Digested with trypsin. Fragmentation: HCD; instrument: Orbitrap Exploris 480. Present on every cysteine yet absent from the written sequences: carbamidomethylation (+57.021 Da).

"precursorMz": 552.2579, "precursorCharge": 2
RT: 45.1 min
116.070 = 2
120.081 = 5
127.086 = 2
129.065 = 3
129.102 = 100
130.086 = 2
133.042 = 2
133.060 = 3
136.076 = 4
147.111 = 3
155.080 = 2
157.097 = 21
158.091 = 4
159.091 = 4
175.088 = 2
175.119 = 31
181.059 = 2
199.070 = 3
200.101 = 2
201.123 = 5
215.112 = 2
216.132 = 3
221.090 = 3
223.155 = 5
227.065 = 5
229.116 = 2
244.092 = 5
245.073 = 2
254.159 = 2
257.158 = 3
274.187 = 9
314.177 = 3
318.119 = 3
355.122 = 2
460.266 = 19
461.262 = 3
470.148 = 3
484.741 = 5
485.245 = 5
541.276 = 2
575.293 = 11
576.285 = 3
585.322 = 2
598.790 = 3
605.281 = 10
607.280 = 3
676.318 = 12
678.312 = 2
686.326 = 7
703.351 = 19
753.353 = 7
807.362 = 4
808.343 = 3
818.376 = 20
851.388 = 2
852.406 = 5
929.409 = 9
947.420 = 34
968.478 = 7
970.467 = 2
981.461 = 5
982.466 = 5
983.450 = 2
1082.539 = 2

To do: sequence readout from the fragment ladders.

Precursor m/z = 552.2579, charge = 2+, neutral mass = 1102.501 Da.

The y series goes from the C-terminus, and its starting value is water plus a proton (19.018):
y1 175.119: +156.101 = R
y2 274.187: +99.068 = V
y3 460.266: +186.079 = W
y4 575.293: +115.027 = D
y5 703.351: +128.058 = Q
y6 818.376: +115.025 = D
y7 947.420: +129.044 = E
From: last y ion; to: whole peptide (MH+); difference: 156.09 = a gap that fits R, or G + V (order open)

What the steps support is <gap 156.09>EDQDWVR; they leave the rest open.

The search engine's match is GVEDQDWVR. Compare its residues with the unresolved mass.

156.09 Da is GV, whose residues add up to 156.090.
The whole peptide comes to 1102.504 Da, against 1102.501 measured.

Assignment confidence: almost certain
Fragment ions:
- 129.102: a2+
- 947.420: y7+
- 175.119: y1+
- 157.097: b2+
- 818.376: y6+
- 703.351: y5+
- 460.266: y3+
- 575.293: y4+
- 274.187: y2+
- 686.326: y5-NH3+
- 244.092: internal DQ
- 201.123: internal VE-CO
- 158.091: y1-NH3+
- 159.091: immonium W
- 257.158: y2-NH3+
- 229.116: internal VE
Likely co-fragmented peptide: SKPRPTDADIDQAMAGNVCR (4+, m/z 551.26): b2+ 216.132, y5+ 605.281, y6+ 676.318, y7+ 807.362, b9+ 968.478